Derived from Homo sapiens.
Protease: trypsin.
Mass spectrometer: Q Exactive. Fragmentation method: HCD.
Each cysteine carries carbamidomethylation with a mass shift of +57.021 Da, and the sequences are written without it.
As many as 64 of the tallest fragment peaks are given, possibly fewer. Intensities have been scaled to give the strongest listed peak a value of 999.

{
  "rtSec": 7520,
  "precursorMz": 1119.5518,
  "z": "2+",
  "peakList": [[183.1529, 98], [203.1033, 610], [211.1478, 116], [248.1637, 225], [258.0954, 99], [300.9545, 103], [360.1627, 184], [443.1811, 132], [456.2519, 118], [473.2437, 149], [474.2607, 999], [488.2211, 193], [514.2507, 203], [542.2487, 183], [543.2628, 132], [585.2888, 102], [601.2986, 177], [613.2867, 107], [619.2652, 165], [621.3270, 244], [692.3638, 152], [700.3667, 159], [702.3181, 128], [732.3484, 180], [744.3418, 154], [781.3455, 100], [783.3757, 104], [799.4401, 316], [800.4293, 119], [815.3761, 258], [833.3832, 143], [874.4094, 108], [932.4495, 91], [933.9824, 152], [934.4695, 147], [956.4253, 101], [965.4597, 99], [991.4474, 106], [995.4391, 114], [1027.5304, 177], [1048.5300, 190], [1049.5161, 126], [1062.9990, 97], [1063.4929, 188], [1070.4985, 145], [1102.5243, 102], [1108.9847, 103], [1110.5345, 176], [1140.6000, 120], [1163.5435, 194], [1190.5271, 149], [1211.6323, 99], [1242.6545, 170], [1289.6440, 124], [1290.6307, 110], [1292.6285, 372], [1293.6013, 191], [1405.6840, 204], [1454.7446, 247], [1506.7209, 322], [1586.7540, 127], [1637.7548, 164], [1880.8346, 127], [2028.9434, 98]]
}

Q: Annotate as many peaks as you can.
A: 248.1637 [y(2)+] | 474.2607 [y(4)+] | 621.3270 [y(5)+] | 692.3638 [y(6)+] | 1048.5300 [y(9)+] | 1163.5435 [y(10)+] | 1405.6840 [y(12)+] | 1506.7209 [y(13)+] | 1637.7548 [y(14)+] | 1880.8346 [y(16)+] | 1062.9990 [y(18)++] | 211.1478 [b(2)+] | 473.2437 [b(4)+] | 601.2986 [b(5)+] | 732.3484 [b(6)+] | 833.3832 [b(7)+] | 1190.5271 [b(10)+] | 456.2519 [y(4)-H2O+] | 874.4094 [y(15)-H2O++] | 815.3761 [b(7)-H2O+] | 1110.5345 [precursor-H2O++] | 1063.4929 [y(18)++ 13C]

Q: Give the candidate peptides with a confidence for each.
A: {"IPFDQMTIEDLNEAFPETK": "99%"}

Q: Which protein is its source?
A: ATP synthase peripheral stalk subunit d, mitochondrial (ATP5PD, O75947), residues 126 to 144.

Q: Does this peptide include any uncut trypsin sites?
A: No.

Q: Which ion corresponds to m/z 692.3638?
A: m/z 692.3638: y(6)+, the last 6 residues (AFPETK), charge 1+.

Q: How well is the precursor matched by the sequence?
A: m/z (calc) = 1119.5354; error = +14.7 ppm.